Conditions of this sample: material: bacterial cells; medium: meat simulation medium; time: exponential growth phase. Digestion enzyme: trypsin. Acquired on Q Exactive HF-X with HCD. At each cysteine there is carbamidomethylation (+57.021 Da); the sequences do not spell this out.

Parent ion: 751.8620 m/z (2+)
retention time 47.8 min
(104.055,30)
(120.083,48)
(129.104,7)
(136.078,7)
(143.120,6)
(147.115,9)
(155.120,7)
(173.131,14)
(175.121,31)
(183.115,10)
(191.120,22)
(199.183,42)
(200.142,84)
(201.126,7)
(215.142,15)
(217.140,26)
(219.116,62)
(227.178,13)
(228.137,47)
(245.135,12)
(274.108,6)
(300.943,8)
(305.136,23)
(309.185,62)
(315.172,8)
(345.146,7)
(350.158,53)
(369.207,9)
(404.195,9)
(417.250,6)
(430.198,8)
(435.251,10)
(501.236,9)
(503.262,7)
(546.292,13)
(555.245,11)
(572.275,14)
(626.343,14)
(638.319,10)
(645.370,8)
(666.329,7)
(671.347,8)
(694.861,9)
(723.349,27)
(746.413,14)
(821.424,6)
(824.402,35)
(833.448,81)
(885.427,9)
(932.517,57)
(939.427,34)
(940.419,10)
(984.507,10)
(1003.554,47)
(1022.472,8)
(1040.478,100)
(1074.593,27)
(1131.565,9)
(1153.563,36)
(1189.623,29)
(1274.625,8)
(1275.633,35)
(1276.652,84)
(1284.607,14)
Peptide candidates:
- FAMITDTGYVNDR (99%)
PTMs: none
Monoisotopic mass: 1501.6871 Da
Explained intensity: 36%
Bonds covered: 10 of 12
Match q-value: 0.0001
Protein match: MBL fold metallo-hydrolase (RAK27_14340, A0AAW9K7U0)
Position in protein: 146-158
Species: Carnobacterium maltaromaticum
Observed mass: 1501.709 Da
Residues whose order the peaks leave open: F1-A2, N11-D12
Peak annotations: 175.121: y1 | 404.195: y3 | 503.262: y4 | 666.329: y5 | 723.349: y6 | 824.402: y7 | 939.427: y8 | 1040.478: y9 | 1153.563: y10 | 1284.607: y11 | 219.116: b2 | 350.158: b3 | 1022.472: y9-H2O | 191.120: a2 | 274.108: int DTG | 104.055: imm. M | 120.083: imm. F | 136.078: imm. Y
Likely interfering peptide: NLSDAAVSTVEIER, charge 2, m/z 752.40; its peaks: 228.137: b2 | 315.172: b3 | 417.250: y3 | 430.198: b4 | 501.236: b5 | 546.292: y4 | 572.275: b6 | 671.347: b7 | 746.413: y6 | 833.448: y7 | 932.517: y8 | 1003.554: y9 | 1074.593: y10 | 1189.623: y11 | 1276.652: y12